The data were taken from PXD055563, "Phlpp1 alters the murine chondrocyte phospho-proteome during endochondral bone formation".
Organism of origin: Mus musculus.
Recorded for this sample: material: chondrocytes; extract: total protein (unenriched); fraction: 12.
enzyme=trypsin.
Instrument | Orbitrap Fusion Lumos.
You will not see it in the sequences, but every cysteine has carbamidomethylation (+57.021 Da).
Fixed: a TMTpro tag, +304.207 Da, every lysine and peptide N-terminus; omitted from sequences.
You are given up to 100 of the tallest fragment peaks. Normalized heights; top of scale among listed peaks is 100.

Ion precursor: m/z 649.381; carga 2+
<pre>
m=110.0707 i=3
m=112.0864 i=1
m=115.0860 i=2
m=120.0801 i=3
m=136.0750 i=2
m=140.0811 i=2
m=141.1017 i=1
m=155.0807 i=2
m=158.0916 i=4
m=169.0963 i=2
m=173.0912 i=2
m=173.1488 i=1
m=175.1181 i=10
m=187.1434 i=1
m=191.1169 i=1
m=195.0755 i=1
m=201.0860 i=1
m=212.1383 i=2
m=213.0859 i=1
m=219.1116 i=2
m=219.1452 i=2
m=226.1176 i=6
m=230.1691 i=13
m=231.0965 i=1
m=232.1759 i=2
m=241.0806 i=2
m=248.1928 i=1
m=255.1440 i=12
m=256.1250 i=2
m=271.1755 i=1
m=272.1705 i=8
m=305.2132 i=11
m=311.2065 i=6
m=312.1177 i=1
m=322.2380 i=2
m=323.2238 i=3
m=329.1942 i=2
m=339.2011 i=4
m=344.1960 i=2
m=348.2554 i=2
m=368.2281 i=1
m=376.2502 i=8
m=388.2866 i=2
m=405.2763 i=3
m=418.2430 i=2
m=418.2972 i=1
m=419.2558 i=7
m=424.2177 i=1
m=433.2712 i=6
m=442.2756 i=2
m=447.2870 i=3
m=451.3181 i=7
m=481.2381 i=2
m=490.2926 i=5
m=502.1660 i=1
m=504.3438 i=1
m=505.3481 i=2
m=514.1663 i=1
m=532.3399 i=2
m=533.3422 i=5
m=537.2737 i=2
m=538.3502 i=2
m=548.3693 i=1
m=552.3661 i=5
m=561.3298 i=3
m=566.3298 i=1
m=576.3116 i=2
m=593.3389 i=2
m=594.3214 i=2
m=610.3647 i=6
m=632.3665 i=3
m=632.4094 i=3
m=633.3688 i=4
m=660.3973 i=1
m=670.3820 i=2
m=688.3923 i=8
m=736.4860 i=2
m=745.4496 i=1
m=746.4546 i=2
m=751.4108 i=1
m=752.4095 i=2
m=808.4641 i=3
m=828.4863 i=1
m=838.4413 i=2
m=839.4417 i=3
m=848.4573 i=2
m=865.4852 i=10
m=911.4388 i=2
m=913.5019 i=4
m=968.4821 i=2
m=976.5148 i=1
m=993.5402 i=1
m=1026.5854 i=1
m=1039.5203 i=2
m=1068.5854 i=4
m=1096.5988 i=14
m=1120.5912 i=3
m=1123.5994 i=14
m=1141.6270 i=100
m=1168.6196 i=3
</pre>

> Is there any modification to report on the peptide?
None.

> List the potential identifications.
QGPTPAGLPR (99%)

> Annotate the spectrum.
  175.1181 y1
  272.1705 y2
  442.2756 y4
  610.3647 y6
  808.4641 y8
  865.4852 y9
  433.2712 b1
  490.2926 b2
  688.3923 b4
  913.5019 b7
  1026.5854 b8
  158.0916 y1-NH3
  255.1440 y2-NH3
  368.2281 y3-NH3
  593.3389 y6-NH3
  848.4573 y9-NH3
  670.3820 b4-H2O
  405.2763 a1
  660.3973 a4
  226.1176 int(PAG)
  339.2011 int(PAGL)
  424.2177 int(PTPAG)
  112.0864 imm. R-NH3
  305.2132 tag ion
Probably co-isolated: AANAITK (2+, m/z 648.91): b2 447.2870, y1 451.3181, y2 552.3661, b3 561.3298, b4 632.3665, y4 736.4860, b5 745.4496